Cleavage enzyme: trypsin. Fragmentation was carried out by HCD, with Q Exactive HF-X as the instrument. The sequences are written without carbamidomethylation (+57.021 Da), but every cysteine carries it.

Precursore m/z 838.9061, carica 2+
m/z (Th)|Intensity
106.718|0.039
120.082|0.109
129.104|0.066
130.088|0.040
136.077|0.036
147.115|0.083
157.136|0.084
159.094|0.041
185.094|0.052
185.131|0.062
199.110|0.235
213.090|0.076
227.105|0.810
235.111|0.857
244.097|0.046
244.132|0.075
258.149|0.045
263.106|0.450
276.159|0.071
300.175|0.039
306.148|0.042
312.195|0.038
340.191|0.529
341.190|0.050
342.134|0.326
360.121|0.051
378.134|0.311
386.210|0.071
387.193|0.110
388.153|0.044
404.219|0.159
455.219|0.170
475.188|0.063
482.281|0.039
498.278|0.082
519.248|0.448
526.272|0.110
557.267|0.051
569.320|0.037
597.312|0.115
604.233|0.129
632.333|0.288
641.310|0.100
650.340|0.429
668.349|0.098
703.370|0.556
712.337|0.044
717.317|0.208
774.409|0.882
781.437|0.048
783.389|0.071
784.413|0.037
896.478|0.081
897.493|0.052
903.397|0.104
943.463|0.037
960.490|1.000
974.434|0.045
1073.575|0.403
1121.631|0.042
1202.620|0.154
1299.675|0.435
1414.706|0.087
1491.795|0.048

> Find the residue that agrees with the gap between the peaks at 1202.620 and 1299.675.
A difference of 97.055 is observed; it matches proline (P), residue mass 97.053.

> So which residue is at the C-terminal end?
It is lysine (K).

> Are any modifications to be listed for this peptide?
Modifications to report: none.

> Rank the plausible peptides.
DFDPELWAAIDQEK
Match probability: 99%

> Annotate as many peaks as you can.
960.490: y_8; 774.409: y_7; 235.111: a_2; 227.105: int(PE); 703.370: y_6; 340.191: int(PEL); 263.106: b_2; 519.248: y_4; 1299.675: y_11; 650.340: y_11(2+); 1073.575: y_9; 342.134: int(DPE); 378.134: b_3; 632.333: y_5; 199.110: int(PE-28); 717.317: b_6; 455.219: int(DPEL); 404.219: y_3; 1202.620: y_10; 604.233: b_5; 597.312: int(PELWA); 387.193: y_3-17; 526.272: int(PELW); 120.082: imm. F; 903.397: b_7; 668.349: int(PELWAA); 1414.706: y_12; 157.136: int(AI-28); 147.115: y_1; 213.090: int(DP); 276.159: y_2; 386.210: y_3-18; 129.104: y_1-18; 475.188: b_4; 185.131: int(AI); 185.094: int(DP-28); 360.121: b_3-18; 244.097: int(DQ); 974.434: b_8; 258.149: y_2-18; 159.094: imm. W; 130.088: y_1-17; 300.175: int(LW); 943.463: y_8-17

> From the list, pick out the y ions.
y1, y2, y3, y4, y5, y6, y7, y8, y9, y10, y11 and y12.